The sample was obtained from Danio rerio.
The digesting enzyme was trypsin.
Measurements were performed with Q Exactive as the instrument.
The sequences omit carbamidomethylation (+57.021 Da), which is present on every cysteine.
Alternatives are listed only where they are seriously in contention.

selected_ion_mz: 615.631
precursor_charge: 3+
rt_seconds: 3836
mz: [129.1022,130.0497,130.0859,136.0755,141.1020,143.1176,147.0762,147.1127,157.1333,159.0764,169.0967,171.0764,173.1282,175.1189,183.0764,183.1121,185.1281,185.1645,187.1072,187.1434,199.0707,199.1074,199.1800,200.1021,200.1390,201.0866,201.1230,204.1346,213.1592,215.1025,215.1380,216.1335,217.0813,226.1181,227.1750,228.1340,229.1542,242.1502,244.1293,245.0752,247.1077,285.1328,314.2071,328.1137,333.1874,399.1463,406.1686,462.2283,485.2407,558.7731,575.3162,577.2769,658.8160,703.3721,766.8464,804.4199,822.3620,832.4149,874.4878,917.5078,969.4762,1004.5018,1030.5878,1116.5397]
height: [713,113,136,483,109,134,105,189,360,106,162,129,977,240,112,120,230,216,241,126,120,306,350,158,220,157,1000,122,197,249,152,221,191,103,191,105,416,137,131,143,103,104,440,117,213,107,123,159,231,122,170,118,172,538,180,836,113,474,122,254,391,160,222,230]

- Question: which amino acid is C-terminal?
  The residue is arginine (R).

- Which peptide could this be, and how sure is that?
  IAQSEAEFHEQLESAR
ID confidence: 0.99
Competing matches: -

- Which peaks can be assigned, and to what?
  157.1333 a2, 175.1189 y1, 185.1281 b2, 333.1874 y3, 462.2283 y4, 485.2407 y8^2, 558.7731 y9^2, 575.3162 y5, 658.8160 y11^2, 703.3721 y6, 766.8464 y13^2, 822.3620 y14-17^2, 832.4149 y7, 969.4762 y8, 1116.5397 y9

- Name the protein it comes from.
  Methylcrotonoyl-CoA carboxylase subunit alpha, mitochondrial (mccc1, A0A0R4IH35), residues 204 to 219.

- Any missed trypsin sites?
  Zero missed sites.

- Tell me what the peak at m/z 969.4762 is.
  The peak at m/z 969.4762 is the ion y8, which here means the last 8 residues (HEQLESAR), charge 1+.

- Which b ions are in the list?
  b2.